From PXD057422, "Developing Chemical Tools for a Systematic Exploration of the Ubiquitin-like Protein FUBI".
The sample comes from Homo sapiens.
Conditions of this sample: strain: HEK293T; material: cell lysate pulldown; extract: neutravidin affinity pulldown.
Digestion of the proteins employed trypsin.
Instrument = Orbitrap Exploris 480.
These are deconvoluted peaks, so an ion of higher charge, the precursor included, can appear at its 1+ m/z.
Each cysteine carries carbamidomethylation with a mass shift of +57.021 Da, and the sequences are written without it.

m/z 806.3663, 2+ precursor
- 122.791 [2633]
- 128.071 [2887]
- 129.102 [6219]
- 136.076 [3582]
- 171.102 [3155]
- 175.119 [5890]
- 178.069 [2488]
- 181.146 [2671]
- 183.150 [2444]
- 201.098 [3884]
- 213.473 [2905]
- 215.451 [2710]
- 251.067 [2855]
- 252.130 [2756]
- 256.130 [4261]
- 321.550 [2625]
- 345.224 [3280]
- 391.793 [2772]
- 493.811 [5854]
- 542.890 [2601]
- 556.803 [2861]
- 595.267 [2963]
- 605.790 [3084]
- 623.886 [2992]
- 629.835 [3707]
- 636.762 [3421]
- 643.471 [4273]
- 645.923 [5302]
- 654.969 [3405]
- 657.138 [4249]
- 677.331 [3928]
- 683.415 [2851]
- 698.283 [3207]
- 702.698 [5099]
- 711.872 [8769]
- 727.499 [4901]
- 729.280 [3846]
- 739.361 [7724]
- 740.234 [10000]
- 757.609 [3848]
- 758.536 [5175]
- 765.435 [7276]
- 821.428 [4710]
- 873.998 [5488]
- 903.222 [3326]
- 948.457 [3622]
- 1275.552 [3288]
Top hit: unknown